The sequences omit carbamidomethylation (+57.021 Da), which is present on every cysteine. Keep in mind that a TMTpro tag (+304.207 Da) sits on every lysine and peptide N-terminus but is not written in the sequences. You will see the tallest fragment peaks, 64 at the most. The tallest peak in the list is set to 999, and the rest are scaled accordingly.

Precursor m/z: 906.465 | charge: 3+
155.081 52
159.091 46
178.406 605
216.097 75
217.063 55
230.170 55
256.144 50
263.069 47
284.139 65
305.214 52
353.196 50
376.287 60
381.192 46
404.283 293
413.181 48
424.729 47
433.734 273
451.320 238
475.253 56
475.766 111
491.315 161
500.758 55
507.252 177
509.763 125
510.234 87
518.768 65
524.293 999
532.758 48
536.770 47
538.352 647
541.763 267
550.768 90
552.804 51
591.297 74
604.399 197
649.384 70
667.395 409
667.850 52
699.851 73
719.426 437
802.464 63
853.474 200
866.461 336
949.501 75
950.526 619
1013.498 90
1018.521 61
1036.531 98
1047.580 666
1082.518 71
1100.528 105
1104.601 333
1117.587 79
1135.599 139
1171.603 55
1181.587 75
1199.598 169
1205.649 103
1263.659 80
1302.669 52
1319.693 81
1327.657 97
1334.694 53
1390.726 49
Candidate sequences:
1) VSLDM[+15.9949]M[+15.9949]SVQANTGPPWESK, 0.99
Modifications: oxidation on M5 and oxidation on M6 | Calculated monoisotopic mass: 2716.3697 Da | Matched intensity: 77% | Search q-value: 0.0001 | Protein's organism: Homo sapiens | Precursor neutral mass: 2716.373 Da | Residues whose order the peaks leave open: none
Marked peaks:
int. GP: 155.081
Imm-W: 159.091
int. NT: 216.097
int. PW-CO: 256.144
int. DM[+15.9949]: 263.069
int. PW: 284.139
whole tag: 305.214
a1+: 376.287
int. PPW: 381.192
b1+: 404.283
int. PWE: 413.181
y1+: 451.320
y5++: 475.766
b2+: 491.315
int. PPWE: 510.234
y6++: 524.293
y2+: 538.352
y7++: 552.804
b3+: 604.399
y3-H2O+: 649.384
y3+: 667.395
b4+: 719.426
b5-CH4SO+: 802.464
y4+: 853.474
b5+: 866.461
b6-CH4SO+: 949.501
y5+: 950.526
b6+: 1013.498
b7-CH4SO+: 1036.531
y6+: 1047.580
b7-H2O+: 1082.518
b7+: 1100.528
y7+: 1104.601
b8-CH4SO+: 1135.599
a8+: 1171.603
b8-H2O+: 1181.587
b8+: 1199.598
y8+: 1205.649
b9-CH4SO+: 1263.659
y9-NH3+: 1302.669
y9+: 1319.693
b9+: 1327.657
b10-CH4SO+: 1334.694
y10+: 1390.726

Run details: The sample derives from Homo sapiens. The sample was digested using trypsin. MS/MS on Orbitrap Fusion Lumos, fragmentation by HCD.